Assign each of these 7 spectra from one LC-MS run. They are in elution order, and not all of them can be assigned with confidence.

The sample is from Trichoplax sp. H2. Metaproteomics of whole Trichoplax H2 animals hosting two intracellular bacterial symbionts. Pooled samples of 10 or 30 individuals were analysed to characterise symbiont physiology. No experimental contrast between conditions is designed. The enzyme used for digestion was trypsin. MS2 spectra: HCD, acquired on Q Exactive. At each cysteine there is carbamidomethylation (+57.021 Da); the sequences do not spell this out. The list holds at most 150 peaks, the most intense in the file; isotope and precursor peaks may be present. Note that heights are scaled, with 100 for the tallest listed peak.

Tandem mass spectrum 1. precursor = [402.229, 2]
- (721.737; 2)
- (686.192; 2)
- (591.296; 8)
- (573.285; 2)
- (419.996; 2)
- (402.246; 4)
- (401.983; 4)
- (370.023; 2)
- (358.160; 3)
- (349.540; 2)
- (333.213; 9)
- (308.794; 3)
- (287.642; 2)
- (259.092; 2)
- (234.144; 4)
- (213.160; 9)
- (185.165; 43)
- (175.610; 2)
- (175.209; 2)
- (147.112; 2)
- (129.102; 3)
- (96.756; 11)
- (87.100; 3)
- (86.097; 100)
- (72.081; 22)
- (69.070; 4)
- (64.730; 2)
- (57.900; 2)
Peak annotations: 147.112 y1 +K; 234.144 y2 +S; 333.213 y3 +V; 591.296 y5 +EE; 213.160 b2 +IV; 129.102 y1-H2O; 573.285 y5-H2O; 287.642 y5-NH3++; 185.165 a2; 259.092 internal EE; 358.160 internal VEE; 72.081 imm V; 86.097 imm L/I; 87.100 imm L/I isotope
Interpretation: IVEEVSK - 40%; LVEEVSK - 10%
Measured neutral mass: 802.443 Da

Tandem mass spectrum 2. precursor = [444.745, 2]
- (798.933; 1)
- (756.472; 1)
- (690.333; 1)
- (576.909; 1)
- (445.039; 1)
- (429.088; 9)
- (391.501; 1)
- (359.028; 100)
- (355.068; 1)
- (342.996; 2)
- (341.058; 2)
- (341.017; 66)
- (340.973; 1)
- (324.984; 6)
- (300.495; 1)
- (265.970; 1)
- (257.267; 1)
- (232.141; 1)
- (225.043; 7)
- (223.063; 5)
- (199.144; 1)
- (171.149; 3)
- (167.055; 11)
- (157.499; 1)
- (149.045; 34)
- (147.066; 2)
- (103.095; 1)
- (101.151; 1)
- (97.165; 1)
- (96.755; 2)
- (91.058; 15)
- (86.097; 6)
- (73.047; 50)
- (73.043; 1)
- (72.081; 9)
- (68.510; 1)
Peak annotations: no ion series assigned
Interpretation: none found
Measured neutral mass: 887.475 Da

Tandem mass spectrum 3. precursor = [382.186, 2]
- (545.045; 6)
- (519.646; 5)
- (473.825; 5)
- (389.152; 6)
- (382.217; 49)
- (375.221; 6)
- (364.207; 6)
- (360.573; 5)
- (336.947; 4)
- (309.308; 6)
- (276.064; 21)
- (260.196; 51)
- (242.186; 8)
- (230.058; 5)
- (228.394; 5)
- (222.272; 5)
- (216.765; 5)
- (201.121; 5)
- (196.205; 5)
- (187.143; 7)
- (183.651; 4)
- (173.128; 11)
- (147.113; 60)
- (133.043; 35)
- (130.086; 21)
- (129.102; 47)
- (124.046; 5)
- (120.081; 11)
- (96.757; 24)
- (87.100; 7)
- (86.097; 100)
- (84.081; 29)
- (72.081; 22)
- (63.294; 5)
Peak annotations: no ion series assigned
Interpretation: no peptide assigned
Measured neutral mass: 762.357 Da

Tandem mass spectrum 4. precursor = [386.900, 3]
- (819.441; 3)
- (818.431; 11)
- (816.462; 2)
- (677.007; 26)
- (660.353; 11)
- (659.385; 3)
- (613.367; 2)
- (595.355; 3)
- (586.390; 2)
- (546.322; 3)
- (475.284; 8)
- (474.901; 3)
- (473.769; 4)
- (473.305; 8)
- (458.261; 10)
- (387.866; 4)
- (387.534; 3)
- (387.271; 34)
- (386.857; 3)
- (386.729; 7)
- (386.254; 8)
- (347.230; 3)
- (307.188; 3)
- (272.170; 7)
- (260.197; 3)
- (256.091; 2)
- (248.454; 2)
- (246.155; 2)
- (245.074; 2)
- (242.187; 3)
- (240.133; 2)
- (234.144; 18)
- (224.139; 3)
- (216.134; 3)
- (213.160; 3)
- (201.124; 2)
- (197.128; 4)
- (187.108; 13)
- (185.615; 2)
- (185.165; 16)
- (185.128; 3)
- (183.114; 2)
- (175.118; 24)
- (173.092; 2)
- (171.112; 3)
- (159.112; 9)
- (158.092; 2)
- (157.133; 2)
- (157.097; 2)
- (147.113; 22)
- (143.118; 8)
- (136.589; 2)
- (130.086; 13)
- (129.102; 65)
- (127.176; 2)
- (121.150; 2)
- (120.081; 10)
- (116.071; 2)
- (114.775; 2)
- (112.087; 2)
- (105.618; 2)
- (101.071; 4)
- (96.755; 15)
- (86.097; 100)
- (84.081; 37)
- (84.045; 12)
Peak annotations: 147.113 y1 +K; 234.144 y2 +S; 347.230 y3 +L; 475.284 y4 +Q; 546.322 y5 +A; 818.431 y8 +GNT; 473.769 y9++ +K; 213.160 b2 +VL; 613.367 b6; 307.188 b6++; 129.102 y1-H2O; 130.086 y1-NH3; 216.134 y2-H2O; 458.261 y4-NH3; 595.355 b6-H2O; 185.165 a2; 173.092 internal TA; 183.114 internal LS-H2O; 201.124 internal LS; 242.187 internal LK; 84.045 imm Q-NH3; 84.081 imm K-NH3; 86.097 imm L/I; 101.071 imm Q; 819.441 y8 isotope
Interpretation: VLKGNTAQLSK - 98%
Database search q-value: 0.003
Measured neutral mass: 1157.678 Da

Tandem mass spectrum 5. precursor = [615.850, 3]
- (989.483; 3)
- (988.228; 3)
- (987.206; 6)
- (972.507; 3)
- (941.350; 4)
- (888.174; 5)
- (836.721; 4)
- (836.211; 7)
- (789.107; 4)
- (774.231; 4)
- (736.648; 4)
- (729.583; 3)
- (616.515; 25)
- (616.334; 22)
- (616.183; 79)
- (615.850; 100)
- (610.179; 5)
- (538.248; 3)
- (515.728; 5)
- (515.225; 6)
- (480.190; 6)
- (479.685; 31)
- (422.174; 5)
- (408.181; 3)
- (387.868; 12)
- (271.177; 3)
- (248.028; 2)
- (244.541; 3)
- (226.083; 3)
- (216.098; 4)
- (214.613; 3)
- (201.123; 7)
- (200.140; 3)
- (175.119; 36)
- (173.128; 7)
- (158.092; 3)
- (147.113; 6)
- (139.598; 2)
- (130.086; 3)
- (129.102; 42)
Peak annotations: no ion series assigned
Interpretation: no peptide assigned
Measured neutral mass: 1844.528 Da

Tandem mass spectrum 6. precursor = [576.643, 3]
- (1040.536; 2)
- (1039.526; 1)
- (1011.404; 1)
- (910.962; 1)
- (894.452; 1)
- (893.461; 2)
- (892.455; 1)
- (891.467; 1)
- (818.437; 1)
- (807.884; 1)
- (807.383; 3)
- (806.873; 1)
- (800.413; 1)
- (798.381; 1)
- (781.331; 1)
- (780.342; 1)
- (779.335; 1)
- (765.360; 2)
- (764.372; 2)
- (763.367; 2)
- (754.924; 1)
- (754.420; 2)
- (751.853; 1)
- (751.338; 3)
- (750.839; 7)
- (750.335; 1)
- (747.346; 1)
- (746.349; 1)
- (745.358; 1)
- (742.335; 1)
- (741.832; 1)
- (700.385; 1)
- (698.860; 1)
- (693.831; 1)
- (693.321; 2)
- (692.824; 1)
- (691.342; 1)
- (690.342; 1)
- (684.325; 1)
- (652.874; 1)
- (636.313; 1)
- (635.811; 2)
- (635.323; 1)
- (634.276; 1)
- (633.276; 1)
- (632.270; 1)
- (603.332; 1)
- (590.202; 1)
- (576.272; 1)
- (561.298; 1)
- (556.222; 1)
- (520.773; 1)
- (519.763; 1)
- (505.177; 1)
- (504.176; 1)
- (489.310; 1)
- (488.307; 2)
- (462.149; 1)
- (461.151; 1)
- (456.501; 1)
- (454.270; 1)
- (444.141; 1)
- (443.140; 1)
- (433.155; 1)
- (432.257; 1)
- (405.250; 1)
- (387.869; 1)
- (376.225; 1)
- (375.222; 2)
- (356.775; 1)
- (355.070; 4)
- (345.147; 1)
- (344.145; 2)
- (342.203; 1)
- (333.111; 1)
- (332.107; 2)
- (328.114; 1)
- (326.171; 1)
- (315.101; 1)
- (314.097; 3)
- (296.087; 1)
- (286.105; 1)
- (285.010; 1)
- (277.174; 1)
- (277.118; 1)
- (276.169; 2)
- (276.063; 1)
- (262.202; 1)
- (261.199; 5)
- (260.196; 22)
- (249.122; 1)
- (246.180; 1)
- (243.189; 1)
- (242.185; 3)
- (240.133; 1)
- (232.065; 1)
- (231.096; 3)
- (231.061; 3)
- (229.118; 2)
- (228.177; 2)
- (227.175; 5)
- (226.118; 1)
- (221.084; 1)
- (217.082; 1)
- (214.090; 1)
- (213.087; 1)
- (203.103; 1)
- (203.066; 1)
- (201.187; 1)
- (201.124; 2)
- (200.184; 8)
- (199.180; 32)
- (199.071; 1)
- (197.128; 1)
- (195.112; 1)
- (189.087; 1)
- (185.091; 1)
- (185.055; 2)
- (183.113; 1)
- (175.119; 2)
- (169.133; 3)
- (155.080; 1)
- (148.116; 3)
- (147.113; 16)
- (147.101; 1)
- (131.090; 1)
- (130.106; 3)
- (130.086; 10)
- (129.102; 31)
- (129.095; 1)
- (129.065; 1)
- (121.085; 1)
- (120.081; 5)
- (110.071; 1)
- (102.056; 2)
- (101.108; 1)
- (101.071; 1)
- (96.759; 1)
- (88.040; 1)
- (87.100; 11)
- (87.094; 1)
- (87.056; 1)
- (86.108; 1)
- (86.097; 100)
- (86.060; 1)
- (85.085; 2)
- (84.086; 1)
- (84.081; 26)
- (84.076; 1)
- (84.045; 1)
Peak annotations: no ion series assigned
Interpretation: not identified
Measured neutral mass: 1726.907 Da

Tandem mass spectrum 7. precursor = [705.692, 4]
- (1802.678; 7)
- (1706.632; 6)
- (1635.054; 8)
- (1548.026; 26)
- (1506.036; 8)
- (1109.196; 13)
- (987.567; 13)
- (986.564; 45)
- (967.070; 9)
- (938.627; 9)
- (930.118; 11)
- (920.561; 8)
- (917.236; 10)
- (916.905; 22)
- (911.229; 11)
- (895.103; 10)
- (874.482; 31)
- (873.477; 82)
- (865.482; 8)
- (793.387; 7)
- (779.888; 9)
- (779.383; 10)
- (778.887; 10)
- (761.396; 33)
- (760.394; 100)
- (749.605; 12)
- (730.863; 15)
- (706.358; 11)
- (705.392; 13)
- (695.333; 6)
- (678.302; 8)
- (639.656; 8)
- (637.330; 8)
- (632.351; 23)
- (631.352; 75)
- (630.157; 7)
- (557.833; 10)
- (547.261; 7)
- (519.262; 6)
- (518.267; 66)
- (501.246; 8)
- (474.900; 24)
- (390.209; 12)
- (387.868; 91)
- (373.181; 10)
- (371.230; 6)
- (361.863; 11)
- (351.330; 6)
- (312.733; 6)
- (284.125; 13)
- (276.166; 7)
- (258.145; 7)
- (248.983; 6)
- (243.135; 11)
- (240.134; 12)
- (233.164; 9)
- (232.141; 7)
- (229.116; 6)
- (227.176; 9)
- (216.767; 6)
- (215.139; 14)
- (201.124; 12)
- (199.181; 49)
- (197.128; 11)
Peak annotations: no ion series assigned
Interpretation: unidentified
Measured neutral mass: 2818.739 Da